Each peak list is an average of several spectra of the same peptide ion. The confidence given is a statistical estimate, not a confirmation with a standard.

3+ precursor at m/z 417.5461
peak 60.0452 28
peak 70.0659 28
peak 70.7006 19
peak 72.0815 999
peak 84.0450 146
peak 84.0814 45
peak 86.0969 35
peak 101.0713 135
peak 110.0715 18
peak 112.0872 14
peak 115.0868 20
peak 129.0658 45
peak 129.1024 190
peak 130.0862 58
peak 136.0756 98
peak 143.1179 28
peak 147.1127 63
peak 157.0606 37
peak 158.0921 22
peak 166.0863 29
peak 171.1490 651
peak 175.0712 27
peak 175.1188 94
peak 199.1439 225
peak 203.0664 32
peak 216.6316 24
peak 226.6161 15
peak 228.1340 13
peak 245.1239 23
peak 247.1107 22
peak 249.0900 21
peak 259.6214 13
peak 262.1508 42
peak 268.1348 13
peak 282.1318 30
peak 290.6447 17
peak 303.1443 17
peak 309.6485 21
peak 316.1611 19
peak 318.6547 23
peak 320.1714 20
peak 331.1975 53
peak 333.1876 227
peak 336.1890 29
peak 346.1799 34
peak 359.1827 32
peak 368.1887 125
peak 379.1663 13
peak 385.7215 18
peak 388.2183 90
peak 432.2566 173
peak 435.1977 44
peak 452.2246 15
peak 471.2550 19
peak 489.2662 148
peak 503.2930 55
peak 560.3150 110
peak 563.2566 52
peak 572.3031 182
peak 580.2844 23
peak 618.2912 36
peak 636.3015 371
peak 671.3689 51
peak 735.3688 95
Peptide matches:
  YRN(deam)QQGAVASR - 0.98
Modified residues: deamidation on N3
Formula: C51H83N19O18
Theoretical neutral mass: 1249.6163 Da
Matched intensity: 44%
Bonds covered: 9 of 10
Fragment matches:
peak 60.0452 28 [Imm-S]
peak 70.0659 28 [none]
peak 70.7006 19 [none]
peak 72.0815 999 [Imm-V]
peak 84.0450 146 [Imm-Q-17]
peak 84.0814 45 [none]
peak 86.0969 35 [none]
peak 101.0713 135 [Imm-Q]
peak 110.0715 18 [none]
peak 112.0872 14 [Imm-R-17]
peak 115.0868 20 [none]
peak 129.0658 45 [none]
peak 129.1024 190 [none]
peak 130.0862 58 [none]
peak 136.0756 98 [Imm-Y]
peak 143.1179 28 [none]
peak 147.1127 63 [none]
peak 157.0606 37 [none]
peak 158.0921 22 [y1-17]
peak 166.0863 29 [none]
peak 171.1490 651 [none]
peak 175.0712 27 [none]
peak 175.1188 94 [y1]
peak 199.1439 225 [none]
peak 203.0664 32 [none]
peak 216.6316 24 [y4^2+]
peak 226.6161 15 [none]
peak 228.1340 13 [GAV internal]
peak 245.1239 23 [y2-17]
peak 247.1107 22 [none]
peak 249.0900 21 [none]
peak 259.6214 13 [none]
peak 262.1508 42 [y2]
peak 268.1348 13 [none]
peak 282.1318 30 [b4^2+]
peak 290.6447 17 [none]
peak 303.1443 17 [b2-17]
peak 309.6485 21 [none]
peak 316.1611 19 [y3-17]
peak 318.6547 23 [none]
peak 320.1714 20 [b2]
peak 331.1975 53 [none]
peak 333.1876 227 [y3]
peak 336.1890 29 [none]
peak 346.1799 34 [none]
peak 359.1827 32 [none]
peak 368.1887 125 [none]
peak 379.1663 13 [none]
peak 385.7215 18 [none]
peak 388.2183 90 [none]
peak 432.2566 173 [y4]
peak 435.1977 44 [b3]
peak 452.2246 15 [none]
peak 471.2550 19 [none]
peak 489.2662 148 [none]
peak 503.2930 55 [y5]
peak 560.3150 110 [y6]
peak 563.2566 52 [b4]
peak 572.3031 182 [none]
peak 580.2844 23 [none]
peak 618.2912 36 [none]
peak 636.3015 371 [none]
peak 671.3689 51 [none]
peak 735.3688 95 [none]

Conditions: Species of origin: Escherichia coli. Fragmentation method: HCD.